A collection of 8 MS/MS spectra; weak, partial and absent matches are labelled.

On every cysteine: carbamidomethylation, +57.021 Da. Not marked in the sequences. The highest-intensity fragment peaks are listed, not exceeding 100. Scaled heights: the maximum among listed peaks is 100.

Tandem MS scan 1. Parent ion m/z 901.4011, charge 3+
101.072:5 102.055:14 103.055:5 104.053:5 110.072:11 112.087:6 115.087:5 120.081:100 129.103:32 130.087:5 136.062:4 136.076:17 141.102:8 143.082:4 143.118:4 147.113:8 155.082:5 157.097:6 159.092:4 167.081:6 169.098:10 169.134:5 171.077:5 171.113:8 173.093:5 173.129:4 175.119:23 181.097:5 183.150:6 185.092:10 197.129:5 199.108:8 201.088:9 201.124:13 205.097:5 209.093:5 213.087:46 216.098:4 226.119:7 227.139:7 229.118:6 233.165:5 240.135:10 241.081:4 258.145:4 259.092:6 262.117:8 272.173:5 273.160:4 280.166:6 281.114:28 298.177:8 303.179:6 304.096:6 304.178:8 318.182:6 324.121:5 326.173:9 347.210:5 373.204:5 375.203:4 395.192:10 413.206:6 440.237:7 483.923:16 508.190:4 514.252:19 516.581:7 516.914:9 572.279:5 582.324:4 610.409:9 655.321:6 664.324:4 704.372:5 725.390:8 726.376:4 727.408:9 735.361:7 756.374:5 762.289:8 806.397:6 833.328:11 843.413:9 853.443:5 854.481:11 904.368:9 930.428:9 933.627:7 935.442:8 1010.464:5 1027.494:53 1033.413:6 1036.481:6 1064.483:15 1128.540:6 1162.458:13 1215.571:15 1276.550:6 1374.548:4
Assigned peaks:
ion	m/z
y1	175.119
y2	303.179
y3	440.237
y5	655.321
y6	756.374
y7	843.413
y8	930.428
y9	1027.494
y9^2+	514.252
y10	1128.540
y11	1215.571
y17^2+	935.442
b2	304.178
b6	762.289
b7	833.328
b8	904.368
b9	1033.413
b10	1162.458
b12	1374.548
y7-18^2+	413.206
y9-17	1010.464
b3-98	373.204
b6-98	664.324
b7-98	735.361
b8-98	806.397
b10-98	1064.483
b12-98	1276.550
internal AA-28	115.087
internal AA	143.082
internal PS-28	157.097
internal PS-18	167.081
internal TP-28	171.113
internal AE-28	173.093
internal IS-28	173.129
internal TP-18	181.097
internal PS	185.092
internal TP	199.108
internal AE	201.088
internal IS	201.124
internal GF	205.097
internal PD	213.087
internal SQ	216.098
internal DI	229.118
internal EE-18	241.081
internal EE	259.092
internal PDI	326.173
Imm-Q	101.072
Imm-E	102.055
Imm-H	110.072
Imm-R-17	112.087
Imm-F	120.081
Peptide matches:
1. RFS[Phospho]SGFAAEEPDISTPSSTSQHQR - 65%
2. RFSS[Phospho]GFAAEEPDISTPSSTSQHQR - 30%

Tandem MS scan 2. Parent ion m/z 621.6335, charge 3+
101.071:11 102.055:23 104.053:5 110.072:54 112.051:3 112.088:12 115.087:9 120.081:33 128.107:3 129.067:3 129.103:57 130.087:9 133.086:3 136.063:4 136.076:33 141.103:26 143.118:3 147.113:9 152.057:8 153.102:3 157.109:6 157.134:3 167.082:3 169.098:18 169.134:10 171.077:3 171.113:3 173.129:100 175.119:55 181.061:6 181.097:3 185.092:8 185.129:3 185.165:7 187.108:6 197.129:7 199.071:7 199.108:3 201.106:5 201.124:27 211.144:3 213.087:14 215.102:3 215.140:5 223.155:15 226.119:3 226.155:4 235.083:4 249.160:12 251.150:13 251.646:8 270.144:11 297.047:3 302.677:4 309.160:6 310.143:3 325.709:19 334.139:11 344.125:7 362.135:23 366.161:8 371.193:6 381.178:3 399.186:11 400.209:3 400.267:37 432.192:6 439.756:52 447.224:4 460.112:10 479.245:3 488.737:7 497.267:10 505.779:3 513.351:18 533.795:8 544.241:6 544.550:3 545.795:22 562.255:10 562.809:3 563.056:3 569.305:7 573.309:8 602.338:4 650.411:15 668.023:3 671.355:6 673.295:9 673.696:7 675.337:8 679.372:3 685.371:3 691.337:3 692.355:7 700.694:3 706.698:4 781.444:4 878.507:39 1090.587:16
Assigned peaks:
ion	m/z
y1	175.119
y3	400.267
y4	513.351
y5	650.411
y5^2+	325.709
y6	781.444
y7	878.507
y7^2+	439.756
y8^2+	497.267
y9	1090.587
y9^2+	545.795
y10^2+	602.338
b2	201.124
y1-18	157.109
b3-98	270.144
b4-98	399.186
b5-98	562.255
b6-98	675.337
a2	173.129
internal PD-28	185.092
internal IP	211.144
internal PD	213.087
internal HI-28	223.155
internal PK	226.155
internal HI	251.150
internal S[Phospho]E	297.047
internal PDP	310.143
internal DPM	344.125
internal PMH	366.161
internal S[Phospho]EY	460.112
internal PMHI	479.245
Imm-E	102.055
Imm-M	104.053
Imm-H	110.072
Imm-R-17	112.088
Imm-Y	136.076
Peptide matches:
1. SIS[Phospho]EYIPDPMHIPKR - 90%
2. S[Phospho]ISEYIPDPMHIPKR - 5%
Bond coverage: 10 of 14

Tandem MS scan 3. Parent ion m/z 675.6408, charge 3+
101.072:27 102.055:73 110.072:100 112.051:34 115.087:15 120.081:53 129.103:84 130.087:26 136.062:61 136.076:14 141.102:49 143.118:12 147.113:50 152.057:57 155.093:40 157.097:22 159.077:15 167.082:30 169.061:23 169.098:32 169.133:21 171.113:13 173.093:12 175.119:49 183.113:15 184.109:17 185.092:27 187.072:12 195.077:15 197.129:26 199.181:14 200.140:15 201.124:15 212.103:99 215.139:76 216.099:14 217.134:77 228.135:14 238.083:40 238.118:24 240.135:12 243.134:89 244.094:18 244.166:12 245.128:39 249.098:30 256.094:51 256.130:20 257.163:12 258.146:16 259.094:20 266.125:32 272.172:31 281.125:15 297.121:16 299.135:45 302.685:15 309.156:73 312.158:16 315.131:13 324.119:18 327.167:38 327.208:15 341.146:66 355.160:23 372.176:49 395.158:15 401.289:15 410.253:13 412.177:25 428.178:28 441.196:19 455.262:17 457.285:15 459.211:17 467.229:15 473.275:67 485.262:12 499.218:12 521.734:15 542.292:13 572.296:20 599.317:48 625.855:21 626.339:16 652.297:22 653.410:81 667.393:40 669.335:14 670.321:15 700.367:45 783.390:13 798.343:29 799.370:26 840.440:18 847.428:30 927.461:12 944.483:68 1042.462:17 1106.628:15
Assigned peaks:
ion	m/z
y1	147.113
y4	473.275
y7	798.343
y9	1042.462
y9^2+	521.734
b2	243.134
b3	372.176
b4	485.262
b5	572.296
b7	783.390
y1-18	129.103
y1-17	130.087
y2-18	257.163
y2-17	258.146
y4-18	455.262
y4-18^2+	228.135
y5-98	542.292
y6-98	599.317
y7-98	700.367
y8-98	847.428
y9-98	944.483
a2	215.139
internal SPN-18	281.125
internal NEA-18	297.121
internal SPN	299.135
internal PTQ-18	309.156
internal NEA	315.131
internal PTQ	327.167
internal PNE	341.146
internal SPNE	428.178
internal EEIS	459.211
Imm-Q	101.072
Imm-E	102.055
Imm-F	120.081
Peptide matches:
1. LEEISPNEAPFTGS[Phospho]PTQK - 90%
Bond coverage: 9 of 17

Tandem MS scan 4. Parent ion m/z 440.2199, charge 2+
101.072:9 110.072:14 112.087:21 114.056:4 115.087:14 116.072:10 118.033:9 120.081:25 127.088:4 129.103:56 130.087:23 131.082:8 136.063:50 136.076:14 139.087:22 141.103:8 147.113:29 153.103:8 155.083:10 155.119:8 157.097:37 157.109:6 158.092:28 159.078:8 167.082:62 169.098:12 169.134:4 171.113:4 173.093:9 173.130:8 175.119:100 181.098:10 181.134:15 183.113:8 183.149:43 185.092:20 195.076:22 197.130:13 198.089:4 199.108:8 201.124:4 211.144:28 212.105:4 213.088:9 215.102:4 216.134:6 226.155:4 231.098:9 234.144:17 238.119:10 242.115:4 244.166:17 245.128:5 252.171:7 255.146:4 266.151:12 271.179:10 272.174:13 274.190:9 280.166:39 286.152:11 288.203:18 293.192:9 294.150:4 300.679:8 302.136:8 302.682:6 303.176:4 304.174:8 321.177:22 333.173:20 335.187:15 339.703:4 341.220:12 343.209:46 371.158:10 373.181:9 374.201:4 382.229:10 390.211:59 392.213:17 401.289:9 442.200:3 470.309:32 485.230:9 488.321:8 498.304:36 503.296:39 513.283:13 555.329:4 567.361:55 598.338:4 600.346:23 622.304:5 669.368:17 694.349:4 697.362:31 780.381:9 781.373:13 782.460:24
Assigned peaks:
ion	m/z
y1	175.119
y2	288.203
y3	401.289
y5^2+	333.173
b1	114.056
b2	215.102
y1-18	157.109
y1-17	158.092
y2-17	271.179
y4-98	470.309
y5-98	567.361
b3-18	294.150
Imm-R-17	112.087
Peptide matches:
1. [Acetyl]-ATPS[Phospho]LLR - 90%
2. [Acetyl]-AT[Phospho]PSLLR - 5%
Bond coverage: 5 of 6

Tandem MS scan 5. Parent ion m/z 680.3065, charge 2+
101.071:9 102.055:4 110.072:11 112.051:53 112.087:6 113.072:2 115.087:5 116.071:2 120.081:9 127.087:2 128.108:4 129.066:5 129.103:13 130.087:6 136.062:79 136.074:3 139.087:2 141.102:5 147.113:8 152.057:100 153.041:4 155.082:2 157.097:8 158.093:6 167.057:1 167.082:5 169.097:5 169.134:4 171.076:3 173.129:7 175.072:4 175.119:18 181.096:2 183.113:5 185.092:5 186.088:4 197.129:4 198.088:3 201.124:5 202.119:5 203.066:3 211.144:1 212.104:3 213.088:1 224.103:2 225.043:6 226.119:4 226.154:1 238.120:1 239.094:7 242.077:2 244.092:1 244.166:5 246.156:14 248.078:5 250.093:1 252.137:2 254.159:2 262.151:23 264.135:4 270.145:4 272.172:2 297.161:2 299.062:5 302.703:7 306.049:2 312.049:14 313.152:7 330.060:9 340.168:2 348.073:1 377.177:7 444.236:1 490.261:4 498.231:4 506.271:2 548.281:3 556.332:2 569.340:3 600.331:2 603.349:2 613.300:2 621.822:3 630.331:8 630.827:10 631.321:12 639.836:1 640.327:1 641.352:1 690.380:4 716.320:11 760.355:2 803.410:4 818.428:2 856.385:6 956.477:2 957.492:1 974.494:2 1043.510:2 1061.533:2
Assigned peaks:
ion	m/z
y1	175.119
y2	262.151
y3	377.177
y4	490.261
y5	603.349
y6	690.380
y7	818.428
b2	201.124
y1-17	158.093
y8-98^2+	444.236
y9-98	974.494
y10-98	1061.533
b2-18	183.113
b3-18	270.145
a2	173.129
parent-98^2+	631.321
Imm-Q	101.071
Imm-R-17	112.087
Peptide matches:
1. VTSSS[Phospho]QSLIDSR - 60%
2. VTSS[Phospho]SQSLIDSR - 20%
3. VTS[Phospho]SSQSLIDSR - 10%

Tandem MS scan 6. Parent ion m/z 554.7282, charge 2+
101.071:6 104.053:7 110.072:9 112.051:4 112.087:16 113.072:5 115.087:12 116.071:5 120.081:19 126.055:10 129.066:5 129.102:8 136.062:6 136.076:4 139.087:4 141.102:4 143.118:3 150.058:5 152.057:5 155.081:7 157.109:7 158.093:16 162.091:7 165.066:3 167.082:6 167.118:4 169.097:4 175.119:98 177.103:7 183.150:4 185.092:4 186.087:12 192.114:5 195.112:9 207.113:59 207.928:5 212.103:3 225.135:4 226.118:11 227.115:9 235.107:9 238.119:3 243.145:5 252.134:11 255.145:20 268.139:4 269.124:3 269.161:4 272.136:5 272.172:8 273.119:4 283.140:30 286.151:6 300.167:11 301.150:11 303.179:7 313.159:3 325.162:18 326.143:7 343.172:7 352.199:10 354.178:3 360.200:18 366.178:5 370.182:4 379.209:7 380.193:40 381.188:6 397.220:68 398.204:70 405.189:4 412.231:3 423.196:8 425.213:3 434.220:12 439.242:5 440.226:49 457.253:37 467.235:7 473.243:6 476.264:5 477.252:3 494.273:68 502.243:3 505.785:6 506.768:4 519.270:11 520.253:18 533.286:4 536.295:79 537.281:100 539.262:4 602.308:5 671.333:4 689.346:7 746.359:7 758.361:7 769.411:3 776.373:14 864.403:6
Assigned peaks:
ion	m/z
y1	175.119
y4	434.220
y5	533.286
y7^2+	354.178
b2	235.107
y1-18	157.109
y1-17	158.093
y6-18	602.308
y7-18	689.346
y8-98	776.373
a2	207.113
Imm-M	104.053
Imm-R-17	112.087
Imm-F	120.081
Peptide matches:
1. SFS[Phospho]SSVGMAR - 40%
2. SFSS[Phospho]SVGMAR - 30%
3. SFSSS[Phospho]VGMAR - 25%

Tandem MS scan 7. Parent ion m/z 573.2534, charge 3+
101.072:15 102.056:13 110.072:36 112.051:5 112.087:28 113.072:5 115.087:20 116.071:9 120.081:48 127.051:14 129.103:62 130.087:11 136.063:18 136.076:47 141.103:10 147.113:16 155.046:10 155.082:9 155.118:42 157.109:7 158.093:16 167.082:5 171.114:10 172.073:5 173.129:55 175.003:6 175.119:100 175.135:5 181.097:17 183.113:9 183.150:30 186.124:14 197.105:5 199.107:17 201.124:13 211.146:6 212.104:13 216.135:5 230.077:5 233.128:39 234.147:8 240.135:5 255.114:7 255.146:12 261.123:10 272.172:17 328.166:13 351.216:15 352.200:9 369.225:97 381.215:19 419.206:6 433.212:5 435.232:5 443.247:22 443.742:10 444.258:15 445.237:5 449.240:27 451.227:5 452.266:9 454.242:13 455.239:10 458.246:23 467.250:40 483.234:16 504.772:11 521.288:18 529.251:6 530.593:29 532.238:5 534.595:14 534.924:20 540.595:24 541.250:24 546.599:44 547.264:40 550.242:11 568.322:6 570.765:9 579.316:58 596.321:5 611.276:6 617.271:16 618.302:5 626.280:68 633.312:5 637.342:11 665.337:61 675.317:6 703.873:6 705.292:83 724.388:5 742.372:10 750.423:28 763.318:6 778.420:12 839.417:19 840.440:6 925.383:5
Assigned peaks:
ion	m/z
y1	175.119
y2	272.172
y3	369.225
y4	550.242
b2	172.073
b6	705.292
b8	925.383
b9^2+	541.250
y1-18	157.109
y1-17	158.093
y2-17	255.146
y3-18	351.216
y3-17	352.200
y4-98	452.266
y4-18	532.238
y8-98^2+	458.246
b2-17	155.046
b11-98^2+	626.280
b13-18^2+	763.318
parent-98^3+	540.595
internal DRF	419.206
Imm-R-17	112.087
Imm-F	120.081
Imm-Y	136.076
Peptide matches:
1. GNDRFDYGRST[Phospho]PPR - 90%
2. GNDRFDYGRS[Phospho]TPPR - 5%
Bond coverage: 8 of 13

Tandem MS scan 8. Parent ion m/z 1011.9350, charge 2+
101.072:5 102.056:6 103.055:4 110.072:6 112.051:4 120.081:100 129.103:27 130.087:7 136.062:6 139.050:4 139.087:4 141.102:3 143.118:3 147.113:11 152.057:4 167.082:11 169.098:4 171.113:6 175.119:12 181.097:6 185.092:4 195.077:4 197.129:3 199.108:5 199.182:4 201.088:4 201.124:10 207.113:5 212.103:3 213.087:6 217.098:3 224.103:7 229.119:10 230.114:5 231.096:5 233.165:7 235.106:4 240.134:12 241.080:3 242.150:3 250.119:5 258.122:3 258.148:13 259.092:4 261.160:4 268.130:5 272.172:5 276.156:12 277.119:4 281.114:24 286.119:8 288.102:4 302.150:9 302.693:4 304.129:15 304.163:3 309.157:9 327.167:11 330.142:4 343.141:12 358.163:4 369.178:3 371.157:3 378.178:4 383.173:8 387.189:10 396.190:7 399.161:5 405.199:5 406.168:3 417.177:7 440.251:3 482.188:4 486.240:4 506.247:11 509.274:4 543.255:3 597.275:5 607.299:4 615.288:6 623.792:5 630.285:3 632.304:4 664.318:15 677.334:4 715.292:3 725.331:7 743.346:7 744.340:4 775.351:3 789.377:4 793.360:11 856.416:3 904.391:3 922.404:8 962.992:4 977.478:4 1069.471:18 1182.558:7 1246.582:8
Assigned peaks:
ion	m/z
y1	147.113
y2	276.156
y3	405.199
y4	506.247
y5	607.299
y6	664.318
y7	793.360
y8	922.404
y9	1069.471
y10	1182.558
b2	201.088
y1-18	129.103
y1-17	130.087
y2-18	258.148
y3-18	387.189
y7-18	775.351
y8-18	904.391
y14-98^2+	789.377
b3-18	330.142
b4-98	417.177
b8-98	856.416
internal PTQ-18	309.157
internal PTQ	327.167
internal PTQI	440.251
Imm-Q	101.072
Imm-E	102.056
Imm-F	120.081
Peptide matches:
1. [Acetyl]-ASFS[Phospho]PTQIFEEGTTEEK - 90%
2. [Acetyl]-ASFSPT[Phospho]QIFEEGTTEEK - 5%
Bond coverage: 11 of 16

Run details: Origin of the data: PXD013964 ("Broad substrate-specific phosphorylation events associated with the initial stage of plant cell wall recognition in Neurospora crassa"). organism=Neurospora crassa. Peptides were produced with trypsin as the protease. The mass spectrometer used for acquisition was Q Exactive.